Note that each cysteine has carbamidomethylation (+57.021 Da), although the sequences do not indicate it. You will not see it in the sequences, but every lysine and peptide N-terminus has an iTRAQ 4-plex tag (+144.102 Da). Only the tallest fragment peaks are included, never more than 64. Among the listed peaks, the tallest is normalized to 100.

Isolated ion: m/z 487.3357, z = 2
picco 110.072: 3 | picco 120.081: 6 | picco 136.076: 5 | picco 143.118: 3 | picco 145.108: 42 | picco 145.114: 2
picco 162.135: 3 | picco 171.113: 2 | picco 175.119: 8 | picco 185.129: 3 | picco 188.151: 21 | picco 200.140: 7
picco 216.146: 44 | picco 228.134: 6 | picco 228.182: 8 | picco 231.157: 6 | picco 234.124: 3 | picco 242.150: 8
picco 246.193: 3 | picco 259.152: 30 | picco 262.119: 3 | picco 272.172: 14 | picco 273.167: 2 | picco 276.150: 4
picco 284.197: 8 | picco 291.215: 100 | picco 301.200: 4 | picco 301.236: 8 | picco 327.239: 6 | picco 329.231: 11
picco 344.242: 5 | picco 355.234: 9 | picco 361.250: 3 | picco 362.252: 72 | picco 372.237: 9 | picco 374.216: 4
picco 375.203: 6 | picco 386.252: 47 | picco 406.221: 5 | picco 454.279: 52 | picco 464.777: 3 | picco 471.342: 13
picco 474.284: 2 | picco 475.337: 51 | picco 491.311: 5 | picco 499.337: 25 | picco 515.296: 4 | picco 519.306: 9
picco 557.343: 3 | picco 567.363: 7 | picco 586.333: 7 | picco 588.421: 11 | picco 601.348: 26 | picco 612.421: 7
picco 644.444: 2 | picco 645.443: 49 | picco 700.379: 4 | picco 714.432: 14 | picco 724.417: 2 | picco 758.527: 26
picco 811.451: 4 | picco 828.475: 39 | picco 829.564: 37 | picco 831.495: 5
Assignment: AGIILAK
Confidence in the match: 45%
Alternatives: GAIILAK, 30%
Measured neutral mass: 972.657 Da
Marked peaks (top candidate): int(GI-CO) at 143.118, tag ion at 145.108, int(GI) at 171.113, int(LA) at 185.129, a1 at 188.151, b1 at 216.146, b2 at 273.167, int(GII) at 284.197, y1 at 291.215, y2-H2O at 344.242, y2 at 362.252, b3 at 386.252, a4 at 471.342, y3 at 475.337, b4 at 499.337, y4 at 588.421, b5 at 612.421, y6 at 758.527

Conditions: This sample is of Mus musculus origin. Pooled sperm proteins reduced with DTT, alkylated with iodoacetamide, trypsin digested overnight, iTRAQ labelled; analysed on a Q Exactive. Sample conditions: material: sperm; itraq mix: Cmtm4 knockout and wild type. The protease used was trypsin. Spectra from Q Exactive.